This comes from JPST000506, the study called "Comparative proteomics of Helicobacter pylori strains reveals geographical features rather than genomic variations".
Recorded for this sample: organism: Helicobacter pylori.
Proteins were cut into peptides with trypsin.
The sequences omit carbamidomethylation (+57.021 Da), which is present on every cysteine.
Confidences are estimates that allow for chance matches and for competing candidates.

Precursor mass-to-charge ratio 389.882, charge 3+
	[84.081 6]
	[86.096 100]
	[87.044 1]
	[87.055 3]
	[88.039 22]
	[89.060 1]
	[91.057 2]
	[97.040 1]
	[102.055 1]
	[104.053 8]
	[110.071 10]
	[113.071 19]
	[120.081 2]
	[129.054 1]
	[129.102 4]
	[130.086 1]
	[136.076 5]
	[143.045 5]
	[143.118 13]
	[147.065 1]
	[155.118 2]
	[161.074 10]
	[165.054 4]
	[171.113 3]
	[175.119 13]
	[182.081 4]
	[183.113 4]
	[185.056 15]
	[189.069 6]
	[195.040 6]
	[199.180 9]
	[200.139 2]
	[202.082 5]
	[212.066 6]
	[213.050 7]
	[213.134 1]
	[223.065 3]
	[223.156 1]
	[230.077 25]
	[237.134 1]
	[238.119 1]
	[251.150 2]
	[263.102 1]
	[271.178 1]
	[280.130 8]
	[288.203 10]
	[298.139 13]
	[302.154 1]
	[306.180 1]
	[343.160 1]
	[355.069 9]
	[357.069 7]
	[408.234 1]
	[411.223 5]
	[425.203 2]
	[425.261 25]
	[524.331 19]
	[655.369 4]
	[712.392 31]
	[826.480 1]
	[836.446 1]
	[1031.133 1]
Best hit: DNIIGMVHIR (confidence 99%)
Modifications: none; Monoisotopic mass: 1166.6230 Da; Share of listed intensity explained: 69%; Cleavages seen: 8 of 9; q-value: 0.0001
Fragment ions:
mz,ion
175.119,y1
288.203,y2
425.261,y3
213.134,y3++
524.331,y4
655.369,y5
712.392,y6
230.077,b2
343.160,b3
271.178,y2-NH3
408.234,y3-NH3
212.066,b2-H2O
213.050,b2-NH3
88.039,a1
202.082,a2
143.118,internal IG-CO
161.074,internal GM-CO
171.113,internal IG
189.069,internal GM
223.156,internal HI-CO
237.134,internal VH
251.150,internal HI
302.154,internal IGM
86.096,Imm-L/I
87.055,Imm-N
104.053,Imm-M
110.071,Imm-H